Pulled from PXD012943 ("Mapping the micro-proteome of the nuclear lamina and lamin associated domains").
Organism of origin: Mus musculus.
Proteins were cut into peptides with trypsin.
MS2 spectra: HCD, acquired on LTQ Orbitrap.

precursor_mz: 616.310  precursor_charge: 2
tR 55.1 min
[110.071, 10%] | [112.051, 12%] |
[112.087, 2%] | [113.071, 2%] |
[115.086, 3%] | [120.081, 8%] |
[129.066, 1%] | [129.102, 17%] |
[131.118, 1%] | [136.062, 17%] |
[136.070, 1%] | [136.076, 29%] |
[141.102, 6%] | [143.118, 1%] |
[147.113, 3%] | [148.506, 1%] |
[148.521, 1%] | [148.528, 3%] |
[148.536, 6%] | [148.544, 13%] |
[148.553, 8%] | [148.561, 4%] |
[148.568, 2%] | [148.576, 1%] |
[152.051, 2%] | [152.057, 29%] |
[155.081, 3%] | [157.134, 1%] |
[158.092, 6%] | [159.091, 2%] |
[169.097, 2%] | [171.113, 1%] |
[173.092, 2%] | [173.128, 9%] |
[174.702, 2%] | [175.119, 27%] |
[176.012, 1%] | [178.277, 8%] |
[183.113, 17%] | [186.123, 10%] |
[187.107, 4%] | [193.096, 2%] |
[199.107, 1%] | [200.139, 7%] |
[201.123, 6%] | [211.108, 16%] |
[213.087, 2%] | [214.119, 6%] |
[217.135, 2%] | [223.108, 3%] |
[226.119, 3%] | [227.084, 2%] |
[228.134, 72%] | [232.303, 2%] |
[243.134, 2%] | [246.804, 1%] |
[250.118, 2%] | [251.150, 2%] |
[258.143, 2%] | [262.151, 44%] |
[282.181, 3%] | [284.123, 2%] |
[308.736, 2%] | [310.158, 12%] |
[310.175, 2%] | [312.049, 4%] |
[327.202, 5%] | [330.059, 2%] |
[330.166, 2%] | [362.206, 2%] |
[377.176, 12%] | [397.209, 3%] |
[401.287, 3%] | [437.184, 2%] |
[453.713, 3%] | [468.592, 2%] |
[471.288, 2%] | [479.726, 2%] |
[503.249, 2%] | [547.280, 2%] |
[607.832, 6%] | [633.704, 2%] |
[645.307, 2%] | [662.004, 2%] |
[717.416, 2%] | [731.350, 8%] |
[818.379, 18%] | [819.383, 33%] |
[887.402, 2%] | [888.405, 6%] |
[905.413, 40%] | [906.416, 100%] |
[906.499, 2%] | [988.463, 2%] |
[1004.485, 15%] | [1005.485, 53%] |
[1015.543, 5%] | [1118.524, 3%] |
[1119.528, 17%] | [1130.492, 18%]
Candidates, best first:
* LNVSSK[Biotin]DSR (confidence 0.90)
Formula: C50H86N16O18S
Calculated monoisotopic mass: 1230.6027 Da
Share of listed intensity explained: 33%
Precursor neutral mass: 1230.605 Da
Explained peaks: b(2) (228.13); y(2) (262.15); y(6) (905.41); y(1) (175.12); y(5) (818.38); b(2)-NH3 (211.11); y(7) (1004.49); y(3) (377.18); y(4) (731.35); a(2) (200.14); y(1)-NH3 (158.09); b(3) (327.20); y(8) (1118.52); b(4)-NH3 (397.21); y(6)-H2O (887.40); b(3)-NH3 (310.18); immonium R-NH3 (112.09)